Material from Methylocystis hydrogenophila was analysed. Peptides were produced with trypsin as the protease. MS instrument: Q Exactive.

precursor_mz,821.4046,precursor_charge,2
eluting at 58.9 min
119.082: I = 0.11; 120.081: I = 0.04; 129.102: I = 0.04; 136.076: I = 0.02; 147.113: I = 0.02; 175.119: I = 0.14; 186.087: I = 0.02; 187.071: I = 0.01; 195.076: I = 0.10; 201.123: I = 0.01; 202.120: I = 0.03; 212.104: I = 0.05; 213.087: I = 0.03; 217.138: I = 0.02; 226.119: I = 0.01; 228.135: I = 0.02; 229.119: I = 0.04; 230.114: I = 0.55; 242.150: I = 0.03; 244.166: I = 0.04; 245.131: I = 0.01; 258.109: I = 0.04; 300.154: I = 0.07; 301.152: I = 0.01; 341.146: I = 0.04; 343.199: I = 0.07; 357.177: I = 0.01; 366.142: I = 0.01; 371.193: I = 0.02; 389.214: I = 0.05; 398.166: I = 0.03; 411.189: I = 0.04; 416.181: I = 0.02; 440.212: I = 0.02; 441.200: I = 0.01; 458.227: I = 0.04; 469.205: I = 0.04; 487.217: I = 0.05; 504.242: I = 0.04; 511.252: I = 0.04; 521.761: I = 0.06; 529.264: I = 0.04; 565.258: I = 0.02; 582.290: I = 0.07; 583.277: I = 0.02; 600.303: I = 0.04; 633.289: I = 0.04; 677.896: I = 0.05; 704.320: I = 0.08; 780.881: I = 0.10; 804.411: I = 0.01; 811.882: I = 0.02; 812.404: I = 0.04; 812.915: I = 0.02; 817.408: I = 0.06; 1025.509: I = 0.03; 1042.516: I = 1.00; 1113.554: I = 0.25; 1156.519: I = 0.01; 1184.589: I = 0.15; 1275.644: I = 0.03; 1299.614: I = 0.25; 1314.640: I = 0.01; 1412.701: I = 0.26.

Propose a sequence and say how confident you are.
TQIDAAPQLAEDVDR (0.99)

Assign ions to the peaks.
{"y9": 1042.516, "b2": 230.114, "y13": 1412.701, "y10": 1113.554, "y12": 1299.614, "y11": 1184.589, "y1": 175.119, "y6": 704.320, "b6-H2O": 582.290, "internal IDA": 300.154, "b3": 343.199, "y9++": 521.761, "y7": 817.408, "b2-H2O": 212.104, "y4-NH3": 487.217, "y3": 389.214, "b5": 529.264, "y5": 633.289, "b4": 458.227, "b5-H2O": 511.252, "y4": 504.242, "p-H2O++": 812.404, "internal DAA": 258.109, "b6": 600.303, "internal ID": 229.119, "internal QI": 242.150, "b2-NH3": 213.087, "a2": 202.120, "b4-H2O": 440.212, "b6-NH3": 583.277, "internal IDAA": 371.193, "internal QID": 357.177, "internal DA": 187.071, "internal ID-CO": 201.123, "b4-NH3": 441.200, "internal PQ": 226.119}

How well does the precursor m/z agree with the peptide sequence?
Error in ppm: -3.6 (calculated m/z 821.4076).